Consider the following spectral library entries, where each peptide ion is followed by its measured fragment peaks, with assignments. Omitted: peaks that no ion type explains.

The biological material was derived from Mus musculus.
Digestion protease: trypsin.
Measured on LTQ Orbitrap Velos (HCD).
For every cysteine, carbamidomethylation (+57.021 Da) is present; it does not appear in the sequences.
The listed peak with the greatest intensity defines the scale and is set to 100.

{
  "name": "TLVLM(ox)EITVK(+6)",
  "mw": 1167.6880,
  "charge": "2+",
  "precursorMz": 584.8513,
  "ms2": [[102.056, 4, "Imm-E"], [135.123, 11, "y1-H2O"], [136.107, 4, "y1-NH3"], [153.133, 6, "y1"], [187.144, 100, "a2"], [215.139, 53, "b2"], [353.250, 6, "y3"], [390.168, 5, "int. LM(ox)E"], [595.378, 5, "y5"], [678.414, 6, "y6-CH4SO"], [742.409, 10, "y6"], [791.494, 14, "y7-CH4SO"], [855.489, 16, "y7"], [890.562, 12, "y8-CH4SO"], [954.554, 4, "y8"]]
}
Certainty: 99%

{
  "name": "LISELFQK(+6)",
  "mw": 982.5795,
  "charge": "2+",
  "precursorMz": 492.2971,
  "ms2": [[101.071, 7, "Imm-Q"], [120.081, 36, "Imm-F"], [135.123, 11, "y1-H2O"], [153.133, 10, "y1"], [189.088, 4, "int. SE-CO"], [199.181, 100, "a2"], [217.082, 28, "int. SE"], [227.176, 14, "b2"], [261.159, 4, "int. LF"], [263.182, 17, "y2-H2O"], [264.165, 19, "y2-NH3"], [276.134, 13, "int. FQ"], [281.190, 15, "y2"], [330.166, 31, "int. ISE"], [428.261, 20, "y3"], [477.234, 9, "int. SELF"], [541.343, 17, "y4"], [757.419, 54, "y6"], [870.502, 7, "y7"]]
}
Certainty: 99%